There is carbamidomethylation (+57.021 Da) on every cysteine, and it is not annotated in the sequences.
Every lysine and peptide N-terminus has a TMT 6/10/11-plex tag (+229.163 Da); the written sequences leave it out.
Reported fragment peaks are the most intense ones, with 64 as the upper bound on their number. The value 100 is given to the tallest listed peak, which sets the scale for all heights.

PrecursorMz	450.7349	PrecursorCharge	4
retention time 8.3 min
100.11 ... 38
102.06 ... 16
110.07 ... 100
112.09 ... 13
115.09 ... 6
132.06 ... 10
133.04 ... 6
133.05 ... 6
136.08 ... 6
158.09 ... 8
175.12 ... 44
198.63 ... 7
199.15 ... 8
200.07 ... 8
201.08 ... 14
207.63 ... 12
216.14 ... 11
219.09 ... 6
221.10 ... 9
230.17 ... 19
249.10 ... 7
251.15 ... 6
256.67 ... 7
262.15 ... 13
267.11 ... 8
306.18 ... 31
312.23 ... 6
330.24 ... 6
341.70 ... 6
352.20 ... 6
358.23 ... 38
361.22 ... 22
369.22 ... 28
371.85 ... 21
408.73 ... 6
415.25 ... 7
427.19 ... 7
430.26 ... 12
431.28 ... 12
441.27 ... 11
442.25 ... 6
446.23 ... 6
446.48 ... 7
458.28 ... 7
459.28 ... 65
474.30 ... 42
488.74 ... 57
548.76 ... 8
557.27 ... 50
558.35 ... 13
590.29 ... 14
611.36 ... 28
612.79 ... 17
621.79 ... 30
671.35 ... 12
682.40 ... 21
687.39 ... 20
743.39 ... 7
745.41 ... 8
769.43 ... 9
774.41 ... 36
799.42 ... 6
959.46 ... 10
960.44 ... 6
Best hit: QTVEHCQYRPPR
Estimated probability: 0.99
Alternative assignments: none
Modifications: only the fixed ones
Mass error: +0.3 ppm
Cleavages seen: 8 of 11
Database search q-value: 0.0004
Protein: E3 ubiquitin-protein ligase UBR5 (UBR5, A0A8V0YDJ7)
Residues: 1295-1306
Peak labels: y1 (175.12), y3 (369.22), y6(2+) (408.73), y7(2+) (488.74), y8(2+) (557.27), y8(3+) (371.85), y9(2+) (621.79), b1 (358.23), b2 (459.28), b3 (558.35), b4 (687.39), y1-NH3 (158.09), y3-NH3 (352.20), y6-NH3 (799.42), y7-NH3 (959.46), y8-NH3(2+) (548.76), y9-H2O(2+) (612.79), b2-H2O (441.27), b2-NH3 (442.25), a1 (330.24), a2 (431.28), precursor-H2O(4+) (446.23), internal EH-H2O (249.10), internal EH (267.11), imm(E) (102.06), imm(H) (110.07), imm(R-NH3) (112.09), imm(C(cam)) (133.04), imm(Y) (136.08), whole tag (230.17), precursor-H2O(4+) M+1 (446.48)

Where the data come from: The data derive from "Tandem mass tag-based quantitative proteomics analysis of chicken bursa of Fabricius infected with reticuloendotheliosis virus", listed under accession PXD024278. The sample was sourced from Gallus gallus. The sample: strain: specific-pathogen-free chicken; material: bursa of Fabricius; fraction: 5. Digest: trypsin. Note that the data were acquired on Q Exactive Plus with HCD fragmentation.